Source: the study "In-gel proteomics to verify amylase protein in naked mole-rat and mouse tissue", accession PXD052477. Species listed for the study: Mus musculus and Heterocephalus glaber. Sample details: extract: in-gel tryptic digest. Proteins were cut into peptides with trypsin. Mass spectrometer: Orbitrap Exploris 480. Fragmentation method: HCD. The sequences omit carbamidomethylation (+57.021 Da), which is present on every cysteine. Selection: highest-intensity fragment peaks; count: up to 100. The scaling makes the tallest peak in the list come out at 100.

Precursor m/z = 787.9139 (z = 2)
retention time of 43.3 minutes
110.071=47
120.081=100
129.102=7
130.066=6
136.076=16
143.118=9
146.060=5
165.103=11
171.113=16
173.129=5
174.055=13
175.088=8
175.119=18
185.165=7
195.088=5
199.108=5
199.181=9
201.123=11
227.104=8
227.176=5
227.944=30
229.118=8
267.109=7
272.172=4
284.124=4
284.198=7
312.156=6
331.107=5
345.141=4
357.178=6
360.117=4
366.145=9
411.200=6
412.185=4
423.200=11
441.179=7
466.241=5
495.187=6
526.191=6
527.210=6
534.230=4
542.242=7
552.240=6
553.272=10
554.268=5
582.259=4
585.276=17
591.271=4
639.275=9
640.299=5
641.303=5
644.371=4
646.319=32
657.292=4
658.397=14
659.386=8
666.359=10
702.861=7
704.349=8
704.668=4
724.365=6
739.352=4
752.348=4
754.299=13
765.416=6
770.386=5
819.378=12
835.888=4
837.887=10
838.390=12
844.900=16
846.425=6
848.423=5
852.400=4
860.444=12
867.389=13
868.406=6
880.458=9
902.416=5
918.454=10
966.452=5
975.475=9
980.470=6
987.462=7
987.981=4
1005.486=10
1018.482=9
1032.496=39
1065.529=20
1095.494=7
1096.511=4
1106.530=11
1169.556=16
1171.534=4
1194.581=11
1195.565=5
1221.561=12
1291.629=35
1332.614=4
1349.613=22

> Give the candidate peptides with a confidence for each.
{"AVLPEGQDVISGFSR": 0.99}

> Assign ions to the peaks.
[(175.119, "y1 +R"), (466.241, "y4 +GFS"), (553.272, "y5 +S"), (666.359, "y6 +I"), (765.416, "y7 +V"), (880.458, "y8 +D"), (1065.529, "y10 +GQ"), (1194.581, "y11 +E"), (1291.629, "y12 +P"), (646.319, "y12++"), (702.861, "y13++ +L"), (171.113, "b2 +AV"), (284.198, "b3 +L"), (143.118, "a2"), (284.124, "int(PEG)"), (412.185, "int(PEGQ)"), (527.210, "int(PEGQD)"), (120.081, "immonium F")]
Apparently also in the isolation window: ILGADTSVDLEETGR/2 at m/z 788.40, with b2 227.176, y5 591.271, y8 918.454, y9 1005.486, y10 1106.530, y11 1221.561, y13 1349.613